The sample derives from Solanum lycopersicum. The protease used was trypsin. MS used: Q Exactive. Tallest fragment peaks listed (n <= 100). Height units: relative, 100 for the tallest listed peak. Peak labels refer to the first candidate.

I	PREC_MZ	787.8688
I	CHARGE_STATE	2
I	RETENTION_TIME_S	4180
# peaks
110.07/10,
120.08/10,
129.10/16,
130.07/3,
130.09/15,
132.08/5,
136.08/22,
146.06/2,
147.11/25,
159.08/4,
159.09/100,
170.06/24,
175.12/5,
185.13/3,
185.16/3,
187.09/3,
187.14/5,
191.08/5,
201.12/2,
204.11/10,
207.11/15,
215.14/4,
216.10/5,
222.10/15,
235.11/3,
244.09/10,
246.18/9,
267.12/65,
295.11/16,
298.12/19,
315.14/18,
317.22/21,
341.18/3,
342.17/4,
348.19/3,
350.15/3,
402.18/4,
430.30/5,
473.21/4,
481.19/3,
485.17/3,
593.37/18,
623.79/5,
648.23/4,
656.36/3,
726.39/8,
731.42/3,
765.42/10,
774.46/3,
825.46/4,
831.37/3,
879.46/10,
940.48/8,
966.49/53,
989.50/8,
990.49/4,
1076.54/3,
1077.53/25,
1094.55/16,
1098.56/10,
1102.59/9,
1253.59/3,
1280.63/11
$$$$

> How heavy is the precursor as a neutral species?
(m/z − 1.00728) × 2 = 1573.723 Da.

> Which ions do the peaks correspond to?
129.10: y1-H2O+, 130.09: y1-NH3+, 136.08: Imm-Y, 147.11: y1+, 159.09: Imm-W, 185.13: LA internal, 216.10: QS internal, 246.18: y2+, 267.12: a2+, 295.11: b2+, 315.14: WQ internal, 317.22: y3+, 348.19: YLA internal, 350.15: YW internal, 402.18: WQS internal, 430.30: y4+, 481.19: b3+, 593.37: y5+, 765.42: y7+, 879.46: y8+, 966.49: y9+, 1076.54: y10-H2O+, 1077.53: y10-NH3+, 1094.55: y10+, 1280.63: y11+

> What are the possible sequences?
* MYWQSNGDYLAVK	99%

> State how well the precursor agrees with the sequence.
Referenced to the computed m/z of 787.8690, the error is -0.3 ppm.

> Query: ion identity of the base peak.
The peak at m/z 159.09 belongs to Imm-W, i.e. the immonium ion of tryptophan.

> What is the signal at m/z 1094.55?
The ion y10+ accounts for m/z 1094.55: the last 10 residues (QSNGDYLAVK), charge 1+.

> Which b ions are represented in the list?
b2 and b3.